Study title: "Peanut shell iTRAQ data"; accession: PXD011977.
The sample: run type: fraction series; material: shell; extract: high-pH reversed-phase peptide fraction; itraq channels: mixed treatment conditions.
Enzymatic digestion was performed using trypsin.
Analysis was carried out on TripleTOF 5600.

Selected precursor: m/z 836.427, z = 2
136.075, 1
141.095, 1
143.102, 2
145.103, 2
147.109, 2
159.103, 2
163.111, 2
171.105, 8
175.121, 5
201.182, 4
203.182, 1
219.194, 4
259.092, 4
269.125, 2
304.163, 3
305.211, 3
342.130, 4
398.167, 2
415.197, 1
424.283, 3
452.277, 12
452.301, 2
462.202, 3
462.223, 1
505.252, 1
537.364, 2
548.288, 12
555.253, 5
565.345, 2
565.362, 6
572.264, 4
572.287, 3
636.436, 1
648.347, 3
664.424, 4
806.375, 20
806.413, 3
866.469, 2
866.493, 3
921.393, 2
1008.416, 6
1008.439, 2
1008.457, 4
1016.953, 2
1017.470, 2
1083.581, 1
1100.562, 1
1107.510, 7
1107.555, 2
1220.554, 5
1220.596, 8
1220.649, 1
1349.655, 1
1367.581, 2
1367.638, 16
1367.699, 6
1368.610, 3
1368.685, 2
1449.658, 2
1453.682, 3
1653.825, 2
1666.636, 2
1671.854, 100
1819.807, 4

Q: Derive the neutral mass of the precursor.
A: That works out to 1670.839 Da: (m/z − 1.00728) × 2.

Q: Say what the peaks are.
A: [(175.12, "y_1+ +R"), (304.16, "y_2+ +E"), (572.29, "y_5+ +PGN"), (806.38, "y_7+ +SF"), (921.39, "y_8+ +D"), (1008.44, "y_9+ +S"), (1107.51, "y_10+ +V"), (1220.60, "y_11+ +L"), (452.28, "b_1+ +(itraq8)-F"), (565.36, "b_2+ +L"), (664.42, "b_3+ +V"), (866.49, "b_5+ +SD"), (1368.69, "b_10+"), (555.25, "y_5-NH3+"), (424.28, "a_1+"), (537.36, "a_2+"), (636.44, "a_3+"), (269.13, "internal PGN"), (398.17, "internal PGNE"), (305.21, "whole tag")]

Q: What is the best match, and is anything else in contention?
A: (itraq8)-FLVSDSFPGNER
Reliability: confident

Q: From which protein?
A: NADP-dependent glyceraldehyde-3-phosphate dehydrogenase (Ahy_A01g001353, A0A445ENB5), residues 137 to 148; the same sequence is also encoded elsewhere (other genes: 1).

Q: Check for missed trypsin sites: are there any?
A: Zero missed sites.

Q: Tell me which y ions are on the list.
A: y1, y2, y5, y7, y8, y9, y10 and y11.

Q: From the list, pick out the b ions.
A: b1, b2, b3, b5 and b10.